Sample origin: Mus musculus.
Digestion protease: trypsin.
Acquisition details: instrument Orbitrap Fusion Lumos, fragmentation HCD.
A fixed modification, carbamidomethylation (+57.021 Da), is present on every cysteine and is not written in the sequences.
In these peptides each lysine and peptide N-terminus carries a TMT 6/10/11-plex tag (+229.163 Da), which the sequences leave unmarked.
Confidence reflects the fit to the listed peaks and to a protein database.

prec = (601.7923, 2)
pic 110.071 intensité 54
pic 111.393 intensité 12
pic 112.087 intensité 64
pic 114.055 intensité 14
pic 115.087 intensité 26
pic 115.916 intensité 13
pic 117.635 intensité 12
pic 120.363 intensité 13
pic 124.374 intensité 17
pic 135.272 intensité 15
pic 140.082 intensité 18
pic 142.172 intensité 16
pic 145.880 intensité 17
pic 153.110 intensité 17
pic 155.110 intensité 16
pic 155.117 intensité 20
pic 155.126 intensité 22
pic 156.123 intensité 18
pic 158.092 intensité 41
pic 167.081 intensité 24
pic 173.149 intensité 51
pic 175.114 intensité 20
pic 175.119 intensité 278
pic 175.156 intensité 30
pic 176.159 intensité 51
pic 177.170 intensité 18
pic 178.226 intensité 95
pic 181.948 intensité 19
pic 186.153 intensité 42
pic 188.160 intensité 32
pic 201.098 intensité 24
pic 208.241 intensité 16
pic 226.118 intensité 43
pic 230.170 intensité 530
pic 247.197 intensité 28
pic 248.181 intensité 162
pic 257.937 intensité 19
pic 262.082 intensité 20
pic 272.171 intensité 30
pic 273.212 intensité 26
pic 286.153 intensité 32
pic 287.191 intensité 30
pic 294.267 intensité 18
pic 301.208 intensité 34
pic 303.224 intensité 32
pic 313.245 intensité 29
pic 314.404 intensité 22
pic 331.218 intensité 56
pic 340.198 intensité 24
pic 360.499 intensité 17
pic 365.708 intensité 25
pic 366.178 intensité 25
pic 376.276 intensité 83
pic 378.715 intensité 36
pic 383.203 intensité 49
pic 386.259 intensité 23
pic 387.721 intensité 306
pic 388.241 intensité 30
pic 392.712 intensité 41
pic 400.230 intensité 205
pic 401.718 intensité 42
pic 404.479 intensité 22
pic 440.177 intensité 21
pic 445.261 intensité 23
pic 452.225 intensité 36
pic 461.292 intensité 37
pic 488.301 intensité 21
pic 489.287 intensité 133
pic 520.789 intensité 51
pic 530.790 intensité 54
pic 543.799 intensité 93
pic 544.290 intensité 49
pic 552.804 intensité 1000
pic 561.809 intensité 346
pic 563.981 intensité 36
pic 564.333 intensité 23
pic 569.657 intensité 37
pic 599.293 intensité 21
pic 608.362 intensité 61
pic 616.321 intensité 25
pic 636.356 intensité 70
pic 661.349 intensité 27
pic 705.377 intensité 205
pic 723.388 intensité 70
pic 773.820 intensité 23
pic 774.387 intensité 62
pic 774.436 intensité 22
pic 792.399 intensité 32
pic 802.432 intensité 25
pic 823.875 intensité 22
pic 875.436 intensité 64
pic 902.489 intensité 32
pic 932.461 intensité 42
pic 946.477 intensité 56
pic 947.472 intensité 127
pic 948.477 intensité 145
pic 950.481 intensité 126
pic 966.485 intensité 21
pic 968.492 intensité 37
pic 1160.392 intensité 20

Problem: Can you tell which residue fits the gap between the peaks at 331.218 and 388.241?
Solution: The spacing of 57.023 matches glycine (G), whose residue mass is 57.021.

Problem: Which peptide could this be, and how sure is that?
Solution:
1. TGTFS[Phospho]PQR (99%)

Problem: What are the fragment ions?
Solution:
552.804	precursor-H3PO4++
230.170	intact tag
175.119	y1
705.377	b5-H3PO4
400.230	y3
489.287	b3
636.356	b4
112.087	immonium R-NH3
774.387	y7-H3PO4
608.362	a4
331.218	b1
383.203	y3-NH3
158.092	y1-NH3
461.292	a3
303.224	a1
286.153	y2-NH3
388.241	b2
616.321	y5-H3PO4
802.432	b6-H3PO4

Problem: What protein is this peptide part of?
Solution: GAS2-like protein 1 (Gas2l1, Q8JZP9), residues 288 to 295.

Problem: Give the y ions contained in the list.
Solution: y1 and y3.